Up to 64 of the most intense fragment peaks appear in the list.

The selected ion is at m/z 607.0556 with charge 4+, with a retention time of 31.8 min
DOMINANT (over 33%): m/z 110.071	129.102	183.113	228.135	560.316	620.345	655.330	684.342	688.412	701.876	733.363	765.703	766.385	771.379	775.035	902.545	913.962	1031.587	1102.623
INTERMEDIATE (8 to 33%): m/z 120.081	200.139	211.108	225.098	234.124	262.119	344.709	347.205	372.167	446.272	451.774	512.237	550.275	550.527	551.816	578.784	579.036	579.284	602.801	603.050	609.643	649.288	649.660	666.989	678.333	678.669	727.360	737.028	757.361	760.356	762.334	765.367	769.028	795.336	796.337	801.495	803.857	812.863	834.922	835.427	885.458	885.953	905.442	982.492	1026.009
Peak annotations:
347.205,y3
446.272,y4
560.316,y5
688.412,y6
344.709,y6^2+
801.495,y7
902.545,y8
451.774,y8^2+
1031.587,y9
1102.623,y10
551.816,y10^2+
620.345,y11^2+
701.876,y12^2+
834.922,y14^2+
885.458,y15^2+
913.962,y16^2+
609.643,y16^3+
982.492,y17^2+
655.330,y17^3+
1026.009,y18^2+
684.342,y18^3+
733.363,y19^3+
550.275,y19^4+
771.379,y20^3+
578.784,y20^4+
228.135,b2
757.361,b7
512.237,b9^2+
762.334,b13^2+
812.863,b14^2+
905.442,y16-NH3^2+
211.108,b2-NH3
803.857,b14-H2O^2+
200.139,a2
602.801,prec-NH3^4+
225.098,SH internal
234.124,NF-CO internal
262.119,NF internal
372.167,FSH internal
110.071,H immonium
120.081,F immonium
550.527,y19^4+ M+1
579.036,y20^4+ M+1
579.284,y20^4+ M+2
603.050,prec-NH3^4+ M+1
835.427,y14^2+ M+1
885.953,y15^2+ M+1
Assignment: LNFSHGTHEYHAETIKNVRTA, firm
Mods: none
Chemical formula: C106H161N33O33
Mass error: -0.1 ppm
Bond coverage: 17 of 20
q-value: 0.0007
From protein: Pyruvate kinase PKM (PKM, P14618)
Species: Homo sapiens
Precursor neutral mass: 2424.193 Da
Stretches of unproven order: H8-E9, R19-A21

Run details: Species in the dataset: Escherichia coli and Homo sapiens. Sample conditions: strain: A549; material: cells. Enzyme field: none; sample not digested. Data were collected with HCD fragmentation on Orbitrap Exploris 480.